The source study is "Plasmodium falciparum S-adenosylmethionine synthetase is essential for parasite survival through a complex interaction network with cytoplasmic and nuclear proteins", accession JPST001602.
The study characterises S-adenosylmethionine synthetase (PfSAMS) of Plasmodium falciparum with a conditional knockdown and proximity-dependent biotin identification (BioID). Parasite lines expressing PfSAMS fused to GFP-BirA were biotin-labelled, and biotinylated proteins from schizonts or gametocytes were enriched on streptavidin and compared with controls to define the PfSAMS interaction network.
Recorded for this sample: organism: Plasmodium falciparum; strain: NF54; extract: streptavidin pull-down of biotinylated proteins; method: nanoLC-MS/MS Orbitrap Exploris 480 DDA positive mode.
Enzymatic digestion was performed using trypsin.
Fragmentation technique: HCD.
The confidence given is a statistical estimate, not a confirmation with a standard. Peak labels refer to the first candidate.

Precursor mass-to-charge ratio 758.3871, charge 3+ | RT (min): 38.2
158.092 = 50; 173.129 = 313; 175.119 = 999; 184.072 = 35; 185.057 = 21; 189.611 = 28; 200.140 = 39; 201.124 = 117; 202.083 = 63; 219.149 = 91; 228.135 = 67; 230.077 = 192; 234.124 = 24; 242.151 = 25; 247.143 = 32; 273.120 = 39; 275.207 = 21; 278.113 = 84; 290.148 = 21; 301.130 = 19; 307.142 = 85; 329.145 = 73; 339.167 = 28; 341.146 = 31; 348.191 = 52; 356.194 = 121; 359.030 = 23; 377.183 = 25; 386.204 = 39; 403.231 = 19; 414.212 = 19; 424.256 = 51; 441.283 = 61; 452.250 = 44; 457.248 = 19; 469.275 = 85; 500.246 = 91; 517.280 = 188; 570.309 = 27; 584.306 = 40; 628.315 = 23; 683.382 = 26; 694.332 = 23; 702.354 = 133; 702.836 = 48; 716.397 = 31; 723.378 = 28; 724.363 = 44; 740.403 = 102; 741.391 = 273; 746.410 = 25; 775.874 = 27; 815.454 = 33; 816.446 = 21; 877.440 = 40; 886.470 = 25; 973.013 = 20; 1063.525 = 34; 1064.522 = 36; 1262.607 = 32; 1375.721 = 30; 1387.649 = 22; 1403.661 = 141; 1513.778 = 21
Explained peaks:
* 307.14 = y2 +C[Carbamidomethyl]K
* 517.28 = y4 +PL
* 702.35 = y6 +GQ
* 815.45 = y7 +L
* 886.47 = y8 +A
* 1262.61 = y11 +DFN
* 1375.72 = y12 +L
* 973.01 = y17²⁺
* 230.08 = b2 +ND
* 329.15 = b3 +V
* 1387.65 = b12
* 694.33 = b12²⁺
* 500.25 = y4-NH3
* 628.32 = y5-NH3
* 202.08 = a2
* 242.15 = internal ALG
* 356.19 = internal NALG
* 414.21 = internal LYH
Top candidate: NDVGVLYHLDFNALGQPLC[Carbamidomethyl]K (0.90)
Molecular formula: C102H157N27O30S; Mass error: +3.7 ppm; Intensity explained: 26%; Cleavages seen: 9 of 19; Observed mass: 2272.139 Da; Residues the ladder does not order: N1-D2, G4-H8, D10-N12, G15-Q16, P17-L18, C19-K20